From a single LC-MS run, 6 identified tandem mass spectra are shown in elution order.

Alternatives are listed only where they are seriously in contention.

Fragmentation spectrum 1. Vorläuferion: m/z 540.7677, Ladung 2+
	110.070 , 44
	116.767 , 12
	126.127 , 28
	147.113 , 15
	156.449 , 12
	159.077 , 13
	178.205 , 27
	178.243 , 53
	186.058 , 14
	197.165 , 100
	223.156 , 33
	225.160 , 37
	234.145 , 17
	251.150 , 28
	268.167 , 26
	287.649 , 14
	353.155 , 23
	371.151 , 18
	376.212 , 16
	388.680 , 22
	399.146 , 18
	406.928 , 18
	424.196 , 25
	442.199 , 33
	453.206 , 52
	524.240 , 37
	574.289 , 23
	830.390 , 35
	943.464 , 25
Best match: HLDAHMAASK
ID confidence: firm
Chemical formula: C45H73N15O14S
Neutral mass: 1079.521 Da
Residues the ladder does not order: D3-M6
Peak assignments:
	110.070 , 44 "imm(H)"
	116.767 , 12 "n/a"
	126.127 , 28 "n/a"
	147.113 , 15 "y1"
	156.449 , 12 "n/a"
	159.077 , 13 "n/a"
	178.205 , 27 "n/a"
	178.243 , 53 "n/a"
	186.058 , 14 "n/a"
	197.165 , 100 "n/a"
	223.156 , 33 "a2"
	225.160 , 37 "n/a"
	234.145 , 17 "y2"
	251.150 , 28 "b2"
	268.167 , 26 "n/a"
	287.649 , 14 "n/a"
	353.155 , 23 "b6++"
	371.151 , 18 "n/a"
	376.212 , 16 "y4"
	388.680 , 22 "b7++"
	399.146 , 18 "n/a"
	406.928 , 18 "n/a"
	424.196 , 25 "b8++"
	442.199 , 33 "n/a"
	453.206 , 52 "n/a"
	524.240 , 37 "n/a"
	574.289 , 23 "n/a"
	830.390 , 35 "y8"
	943.464 , 25 "y9"

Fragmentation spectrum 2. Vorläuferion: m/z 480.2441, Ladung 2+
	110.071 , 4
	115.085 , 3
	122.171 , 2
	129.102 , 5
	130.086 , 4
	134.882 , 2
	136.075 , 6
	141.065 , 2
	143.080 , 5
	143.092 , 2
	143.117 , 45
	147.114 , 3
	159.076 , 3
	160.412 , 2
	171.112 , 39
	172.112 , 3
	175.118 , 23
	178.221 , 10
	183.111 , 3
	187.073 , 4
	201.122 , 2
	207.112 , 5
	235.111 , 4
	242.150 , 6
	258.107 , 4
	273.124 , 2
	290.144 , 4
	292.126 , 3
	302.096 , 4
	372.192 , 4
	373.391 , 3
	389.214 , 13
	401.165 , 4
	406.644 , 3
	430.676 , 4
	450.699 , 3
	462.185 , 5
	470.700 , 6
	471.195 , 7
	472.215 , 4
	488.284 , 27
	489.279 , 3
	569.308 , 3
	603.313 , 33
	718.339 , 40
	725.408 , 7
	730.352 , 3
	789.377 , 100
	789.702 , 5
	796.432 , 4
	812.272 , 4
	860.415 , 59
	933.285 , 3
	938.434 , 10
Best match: VAADDVVDR
ID confidence: firm
Chemical formula: C39H66N12O16
Neutral mass: 958.474 Da
Residues the ladder does not order: none
Peak assignments:
	110.071 , 4 "n/a"
	115.085 , 3 "AA-CO internal"
	122.171 , 2 "n/a"
	129.102 , 5 "n/a"
	130.086 , 4 "n/a"
	134.882 , 2 "n/a"
	136.075 , 6 "n/a"
	141.065 , 2 "n/a"
	143.080 , 5 "AA internal"
	143.092 , 2 "n/a"
	143.117 , 45 "a2"
	147.114 , 3 "n/a"
	159.076 , 3 "AD-CO internal"
	160.412 , 2 "n/a"
	171.112 , 39 "b2"
	172.112 , 3 "n/a"
	175.118 , 23 "y1"
	178.221 , 10 "n/a"
	183.111 , 3 "n/a"
	187.073 , 4 "AD internal"
	201.122 , 2 "n/a"
	207.112 , 5 "n/a"
	235.111 , 4 "n/a"
	242.150 , 6 "b3"
	258.107 , 4 "AAD internal"
	273.124 , 2 "y2-NH3"
	290.144 , 4 "y2"
	292.126 , 3 "n/a"
	302.096 , 4 "n/a"
	372.192 , 4 "y3-NH3"
	373.391 , 3 "n/a"
	389.214 , 13 "y3"
	401.165 , 4 "ADDV internal"
	406.644 , 3 "n/a"
	430.676 , 4 "n/a"
	450.699 , 3 "n/a"
	462.185 , 5 "n/a"
	470.700 , 6 "n/a"
	471.195 , 7 "n/a"
	472.215 , 4 "n/a"
	488.284 , 27 "y4"
	489.279 , 3 "n/a"
	569.308 , 3 "n/a"
	603.313 , 33 "y5"
	718.339 , 40 "y6"
	725.408 , 7 "n/a"
	730.352 , 3 "n/a"
	789.377 , 100 "y7"
	789.702 , 5 "n/a"
	796.432 , 4 "n/a"
	812.272 , 4 "n/a"
	860.415 , 59 "y8"
	933.285 , 3 "n/a"
	938.434 , 10 "n/a"

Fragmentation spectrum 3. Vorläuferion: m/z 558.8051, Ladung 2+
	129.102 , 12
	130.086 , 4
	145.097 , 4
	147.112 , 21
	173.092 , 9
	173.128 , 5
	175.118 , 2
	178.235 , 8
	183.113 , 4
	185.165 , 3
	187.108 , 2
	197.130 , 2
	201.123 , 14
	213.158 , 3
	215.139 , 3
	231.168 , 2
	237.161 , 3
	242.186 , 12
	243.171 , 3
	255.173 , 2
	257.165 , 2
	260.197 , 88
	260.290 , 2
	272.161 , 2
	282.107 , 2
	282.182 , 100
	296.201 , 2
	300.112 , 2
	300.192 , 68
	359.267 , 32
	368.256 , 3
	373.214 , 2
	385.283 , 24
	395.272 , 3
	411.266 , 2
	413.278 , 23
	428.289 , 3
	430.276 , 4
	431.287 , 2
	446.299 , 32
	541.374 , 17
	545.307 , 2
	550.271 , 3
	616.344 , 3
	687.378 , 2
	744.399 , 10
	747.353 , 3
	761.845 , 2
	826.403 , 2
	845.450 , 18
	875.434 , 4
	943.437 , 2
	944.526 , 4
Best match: TAVTGAADGVVR
ID confidence: good
Chemical formula: C46H81N15O17
Neutral mass: 1115.596 Da
Residues the ladder does not order: T1-A2, G9-V11
Peak assignments:
	129.102 , 12 "n/a"
	130.086 , 4 "n/a"
	145.097 , 4 "a2"
	147.112 , 21 "n/a"
	173.092 , 9 "b2"
	173.128 , 5 "n/a"
	175.118 , 2 "y1"
	178.235 , 8 "n/a"
	183.113 , 4 "n/a"
	185.165 , 3 "n/a"
	187.108 , 2 "n/a"
	197.130 , 2 "n/a"
	201.123 , 14 "n/a"
	213.158 , 3 "n/a"
	215.139 , 3 "n/a"
	231.168 , 2 "n/a"
	237.161 , 3 "n/a"
	242.186 , 12 "n/a"
	243.171 , 3 "n/a"
	255.173 , 2 "n/a"
	257.165 , 2 "y2-NH3"
	260.197 , 88 "n/a"
	260.290 , 2 "n/a"
	272.161 , 2 "b3"
	282.107 , 2 "n/a"
	282.182 , 100 "n/a"
	296.201 , 2 "n/a"
	300.112 , 2 "n/a"
	300.192 , 68 "n/a"
	359.267 , 32 "n/a"
	368.256 , 3 "n/a"
	373.214 , 2 "b4"
	385.283 , 24 "n/a"
	395.272 , 3 "n/a"
	411.266 , 2 "n/a"
	413.278 , 23 "n/a"
	428.289 , 3 "n/a"
	430.276 , 4 "y4"
	431.287 , 2 "n/a"
	446.299 , 32 "n/a"
	541.374 , 17 "n/a"
	545.307 , 2 "y5"
	550.271 , 3 "n/a"
	616.344 , 3 "y6"
	687.378 , 2 "y7"
	744.399 , 10 "y8"
	747.353 , 3 "n/a"
	761.845 , 2 "n/a"
	826.403 , 2 "n/a"
	845.450 , 18 "y9"
	875.434 , 4 "n/a"
	943.437 , 2 "n/a"
	944.526 , 4 "y10"

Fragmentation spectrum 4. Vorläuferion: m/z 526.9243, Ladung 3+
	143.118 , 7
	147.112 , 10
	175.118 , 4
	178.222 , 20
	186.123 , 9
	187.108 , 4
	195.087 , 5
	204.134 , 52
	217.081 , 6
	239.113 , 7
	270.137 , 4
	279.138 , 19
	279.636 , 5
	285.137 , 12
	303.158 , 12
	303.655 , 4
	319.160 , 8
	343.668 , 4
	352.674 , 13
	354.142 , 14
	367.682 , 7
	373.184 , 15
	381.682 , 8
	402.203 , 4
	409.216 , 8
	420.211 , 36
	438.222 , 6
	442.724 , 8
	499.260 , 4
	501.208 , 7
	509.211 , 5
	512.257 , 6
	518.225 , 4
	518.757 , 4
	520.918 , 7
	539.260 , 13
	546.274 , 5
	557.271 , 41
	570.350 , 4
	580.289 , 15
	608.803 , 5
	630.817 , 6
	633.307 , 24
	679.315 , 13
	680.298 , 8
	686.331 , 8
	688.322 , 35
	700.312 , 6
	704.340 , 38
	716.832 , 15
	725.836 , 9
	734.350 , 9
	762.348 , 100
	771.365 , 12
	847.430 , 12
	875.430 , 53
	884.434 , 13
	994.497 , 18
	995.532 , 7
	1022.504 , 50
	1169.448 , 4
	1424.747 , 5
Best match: TDRPYEIFHTDGK
ID confidence: firm
Chemical formula: C70H103N19O23
Neutral mass: 1577.751 Da
Residues the ladder does not order: T1-D2, P4-Y5
Peak assignments:
	143.118 , 7 "n/a"
	147.112 , 10 "y1"
	175.118 , 4 "n/a"
	178.222 , 20 "n/a"
	186.123 , 9 "y2-H2O"
	187.108 , 4 "y2-NH3"
	195.087 , 5 "n/a"
	204.134 , 52 "y2"
	217.081 , 6 "b2"
	239.113 , 7 "HT internal"
	270.137 , 4 "y5-H2O++"
	279.138 , 19 "y5++"
	279.636 , 5 "n/a"
	285.137 , 12 "FH internal"
	303.158 , 12 "n/a"
	303.655 , 4 "n/a"
	319.160 , 8 "y3"
	343.668 , 4 "y6-H2O++"
	352.674 , 13 "y6++"
	354.142 , 14 "HTD internal"
	367.682 , 7 "n/a"
	373.184 , 15 "b3"
	381.682 , 8 "b6++"
	402.203 , 4 "y4-H2O"
	409.216 , 8 "y7++"
	420.211 , 36 "y4"
	438.222 , 6 "b7++"
	442.724 , 8 "n/a"
	499.260 , 4 "n/a"
	501.208 , 7 "FHTD internal"
	509.211 , 5 "n/a"
	512.257 , 6 "n/a"
	518.225 , 4 "n/a"
	518.757 , 4 "n/a"
	520.918 , 7 "precursor-H2O+++"
	539.260 , 13 "y5-H2O"
	546.274 , 5 "y9-H2O++"
	557.271 , 41 "y5"
	570.350 , 4 "n/a"
	580.289 , 15 "b9++"
	608.803 , 5 "n/a"
	630.817 , 6 "b10++"
	633.307 , 24 "b5"
	679.315 , 13 "b11-H2O++"
	680.298 , 8 "n/a"
	686.331 , 8 "y6-H2O"
	688.322 , 35 "b11++"
	700.312 , 6 "n/a"
	704.340 , 38 "y6"
	716.832 , 15 "b12++"
	725.836 , 9 "n/a"
	734.350 , 9 "a6"
	762.348 , 100 "b6"
	771.365 , 12 "n/a"
	847.430 , 12 "a7"
	875.430 , 53 "b7"
	884.434 , 13 "n/a"
	994.497 , 18 "n/a"
	995.532 , 7 "n/a"
	1022.504 , 50 "b8"
	1169.448 , 4 "n/a"
	1424.747 , 5 "n/a"

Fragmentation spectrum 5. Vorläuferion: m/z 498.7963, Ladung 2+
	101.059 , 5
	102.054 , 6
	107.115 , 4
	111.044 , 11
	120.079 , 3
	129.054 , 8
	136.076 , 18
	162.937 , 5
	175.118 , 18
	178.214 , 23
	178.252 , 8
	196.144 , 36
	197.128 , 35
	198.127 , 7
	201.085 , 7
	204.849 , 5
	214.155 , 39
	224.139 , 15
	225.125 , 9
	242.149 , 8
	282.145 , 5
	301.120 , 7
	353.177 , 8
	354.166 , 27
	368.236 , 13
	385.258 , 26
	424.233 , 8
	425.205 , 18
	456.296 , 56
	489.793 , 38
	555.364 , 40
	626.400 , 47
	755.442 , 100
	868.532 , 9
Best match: QIEAVAPLR
ID confidence: firm
Chemical formula: C44H77N13O13
Neutral mass: 995.578 Da
Residues the ladder does not order: P7-L8
Peak assignments:
	101.059 , 5 "n/a"
	102.054 , 6 "imm(E)"
	107.115 , 4 "n/a"
	111.044 , 11 "n/a"
	120.079 , 3 "n/a"
	129.054 , 8 "n/a"
	136.076 , 18 "n/a"
	162.937 , 5 "n/a"
	175.118 , 18 "y1"
	178.214 , 23 "n/a"
	178.252 , 8 "n/a"
	196.144 , 36 "n/a"
	197.128 , 35 "n/a"
	198.127 , 7 "n/a"
	201.085 , 7 "n/a"
	204.849 , 5 "n/a"
	214.155 , 39 "a2"
	224.139 , 15 "b2-H2O"
	225.125 , 9 "b2-NH3"
	242.149 , 8 "b2"
	282.145 , 5 "n/a"
	301.120 , 7 "n/a"
	353.177 , 8 "b3-H2O"
	354.166 , 27 "b3-NH3"
	368.236 , 13 "y3-NH3"
	385.258 , 26 "y3"
	424.233 , 8 "n/a"
	425.205 , 18 "b4-NH3"
	456.296 , 56 "y4"
	489.793 , 38 "precursor-H2O++"
	555.364 , 40 "y5"
	626.400 , 47 "y6"
	755.442 , 100 "y7"
	868.532 , 9 "y8"

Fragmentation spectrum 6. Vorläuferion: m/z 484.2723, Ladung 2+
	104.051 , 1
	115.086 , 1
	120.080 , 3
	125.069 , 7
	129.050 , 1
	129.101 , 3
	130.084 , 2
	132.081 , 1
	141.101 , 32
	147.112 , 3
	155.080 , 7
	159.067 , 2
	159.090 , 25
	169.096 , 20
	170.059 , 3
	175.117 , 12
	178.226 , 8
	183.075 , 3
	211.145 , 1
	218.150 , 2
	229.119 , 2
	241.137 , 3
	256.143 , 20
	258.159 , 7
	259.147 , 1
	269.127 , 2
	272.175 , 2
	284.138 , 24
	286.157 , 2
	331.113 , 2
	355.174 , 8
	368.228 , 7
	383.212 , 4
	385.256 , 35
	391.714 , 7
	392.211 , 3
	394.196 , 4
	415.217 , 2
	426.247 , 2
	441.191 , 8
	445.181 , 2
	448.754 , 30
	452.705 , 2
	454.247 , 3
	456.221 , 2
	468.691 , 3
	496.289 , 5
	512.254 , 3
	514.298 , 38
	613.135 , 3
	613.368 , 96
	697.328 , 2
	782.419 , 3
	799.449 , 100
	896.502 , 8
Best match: APWVEPLR
ID confidence: firm
Chemical formula: C46H70N12O11
Neutral mass: 966.530 Da
Residues the ladder does not order: P6-L7
Peak assignments:
	104.051 , 1 "n/a"
	115.086 , 1 "n/a"
	120.080 , 3 "n/a"
	125.069 , 7 "n/a"
	129.050 , 1 "n/a"
	129.101 , 3 "n/a"
	130.084 , 2 "n/a"
	132.081 , 1 "n/a"
	141.101 , 32 "a2"
	147.112 , 3 "n/a"
	155.080 , 7 "n/a"
	159.067 , 2 "n/a"
	159.090 , 25 "imm(W)"
	169.096 , 20 "b2"
	170.059 , 3 "n/a"
	175.117 , 12 "y1"
	178.226 , 8 "n/a"
	183.075 , 3 "n/a"
	211.145 , 1 "PL internal"
	218.150 , 2 "n/a"
	229.119 , 2 "VE internal"
	241.137 , 3 "n/a"
	256.143 , 20 "PW-CO internal"
	258.159 , 7 "WV-CO internal"
	259.147 , 1 "n/a"
	269.127 , 2 "n/a"
	272.175 , 2 "n/a"
	284.138 , 24 "PW internal"
	286.157 , 2 "WV internal"
	331.113 , 2 "n/a"
	355.174 , 8 "b3"
	368.228 , 7 "y3-NH3"
	383.212 , 4 "n/a"
	385.256 , 35 "y3"
	391.714 , 7 "y6-NH3++"
	392.211 , 3 "n/a"
	394.196 , 4 "n/a"
	415.217 , 2 "n/a"
	426.247 , 2 "a4"
	441.191 , 8 "n/a"
	445.181 , 2 "n/a"
	448.754 , 30 "y7++"
	452.705 , 2 "n/a"
	454.247 , 3 "b4"
	456.221 , 2 "n/a"
	468.691 , 3 "n/a"
	496.289 , 5 "y4-H2O"
	512.254 , 3 "PWVE internal"
	514.298 , 38 "y4"
	613.135 , 3 "n/a"
	613.368 , 96 "y5"
	697.328 , 2 "n/a"
	782.419 , 3 "y6-NH3"
	799.449 , 100 "y6"
	896.502 , 8 "y7"

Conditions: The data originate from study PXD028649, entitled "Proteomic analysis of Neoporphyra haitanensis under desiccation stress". Biological source: Pyropia haitanensis. The sample: material: thalli; treatment: desiccation to 5% relative water content. Protease: trypsin. Instrument: Orbitrap Fusion Lumos, HCD.